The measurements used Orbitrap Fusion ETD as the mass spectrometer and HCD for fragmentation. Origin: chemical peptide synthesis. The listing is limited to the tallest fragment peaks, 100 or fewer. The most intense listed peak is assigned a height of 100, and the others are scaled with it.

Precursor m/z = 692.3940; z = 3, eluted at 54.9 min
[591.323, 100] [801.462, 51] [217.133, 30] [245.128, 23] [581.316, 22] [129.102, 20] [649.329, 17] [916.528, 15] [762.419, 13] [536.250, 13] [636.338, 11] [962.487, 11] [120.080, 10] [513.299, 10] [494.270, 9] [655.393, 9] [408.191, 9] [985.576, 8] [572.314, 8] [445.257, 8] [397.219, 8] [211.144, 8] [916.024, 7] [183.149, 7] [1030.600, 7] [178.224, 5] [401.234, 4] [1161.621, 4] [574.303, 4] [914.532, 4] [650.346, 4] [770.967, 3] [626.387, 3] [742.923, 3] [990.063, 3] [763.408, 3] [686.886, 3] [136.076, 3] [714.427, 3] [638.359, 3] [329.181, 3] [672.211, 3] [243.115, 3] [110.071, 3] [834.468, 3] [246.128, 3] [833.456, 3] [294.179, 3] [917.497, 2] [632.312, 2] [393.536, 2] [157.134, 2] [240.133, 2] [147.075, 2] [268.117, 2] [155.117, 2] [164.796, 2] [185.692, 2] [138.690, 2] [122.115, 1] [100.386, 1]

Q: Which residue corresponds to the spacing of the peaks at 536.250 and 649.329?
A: Between the peaks lies a gap of 113.079, matching leucine or isoleucine (L/I), for which the residue mass is 113.084.

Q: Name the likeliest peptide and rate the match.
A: PFYQLLAEKALPLPPHLQ (high)

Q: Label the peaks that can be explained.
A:
| m/z | ion |
|---|---|
| 110.071 | immonium H |
| 120.080 | immonium F |
| 136.076 | immonium Y |
| 147.075 | y1 |
| 183.149 | internal-LP-CO |
| 211.144 | internal-LP |
| 217.133 | a2 |
| 245.128 | b2 |
| 329.181 | internal-AEK |
| 397.219 | y3 |
| 401.234 | y7++ |
| 408.191 | b3 |
| 445.257 | internal-LPPH |
| 494.270 | y4 |
| 536.250 | b4 |
| 572.314 | b10-H2O++ |
| 574.303 | y5-NH3 |
| 581.316 | b10++ |
| 591.323 | y5 |
| 632.312 | b5-NH3 |
| 649.329 | b5 |
| 655.393 | internal-PLPPHL |
| 742.923 | b13++ |
| 762.419 | b6 |
| 801.462 | y7 |
| 833.456 | b7 |
| 914.532 | y8 |
| 916.024 | y16++ |
| 916.528 | y16++ M+1 |
| 962.487 | b8 |
| 985.576 | y9 |
| 1161.621 | b10 |

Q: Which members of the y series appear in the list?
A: y1, y3, y4, y5, y7, y8, y9 and y16.